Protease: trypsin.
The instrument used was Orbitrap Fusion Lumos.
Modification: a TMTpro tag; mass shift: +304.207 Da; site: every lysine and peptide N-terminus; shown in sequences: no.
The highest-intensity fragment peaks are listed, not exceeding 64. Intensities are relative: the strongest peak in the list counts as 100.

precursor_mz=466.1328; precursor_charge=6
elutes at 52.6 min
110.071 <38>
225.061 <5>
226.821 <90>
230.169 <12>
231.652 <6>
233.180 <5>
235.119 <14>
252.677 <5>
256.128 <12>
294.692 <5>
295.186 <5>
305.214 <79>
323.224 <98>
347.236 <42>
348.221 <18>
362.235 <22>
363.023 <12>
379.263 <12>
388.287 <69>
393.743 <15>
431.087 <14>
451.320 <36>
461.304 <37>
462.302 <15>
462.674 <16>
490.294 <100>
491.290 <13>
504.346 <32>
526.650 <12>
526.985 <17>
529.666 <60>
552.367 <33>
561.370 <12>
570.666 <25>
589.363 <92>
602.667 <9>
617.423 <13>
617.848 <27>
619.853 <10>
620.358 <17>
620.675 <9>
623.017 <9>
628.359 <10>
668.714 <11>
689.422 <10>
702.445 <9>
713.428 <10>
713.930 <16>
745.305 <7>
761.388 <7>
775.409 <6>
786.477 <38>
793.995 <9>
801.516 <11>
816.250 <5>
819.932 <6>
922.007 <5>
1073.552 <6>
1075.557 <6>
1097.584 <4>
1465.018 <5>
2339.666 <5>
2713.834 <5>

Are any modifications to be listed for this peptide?
No modification to report.

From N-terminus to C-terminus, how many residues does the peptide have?
The peptide is 15 residues long.

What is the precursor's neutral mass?
2790.753 Da, from (m/z − 1.00728) × 6.

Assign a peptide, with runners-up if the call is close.
1) GQVLAKPGTIKPHTK, 0.99

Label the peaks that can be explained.
mz,ion
110.071,Imm-H
256.128,int(PGT)
305.214,cleaved tag
362.235,b1
393.743,y4^2
451.320,y1
462.302,a2
490.294,b2
529.666,y9^3
552.367,y2
561.370,a3
589.363,b3
689.422,y3
702.445,b4
786.477,y4
793.995,y9^2
801.516,int(PGTIK)

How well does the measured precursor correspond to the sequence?
Calculation gives m/z 466.1338, hence an error of -2.1 ppm.

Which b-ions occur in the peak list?
b1, b2, b3 and b4.

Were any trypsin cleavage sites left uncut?
Missed cleavages: none.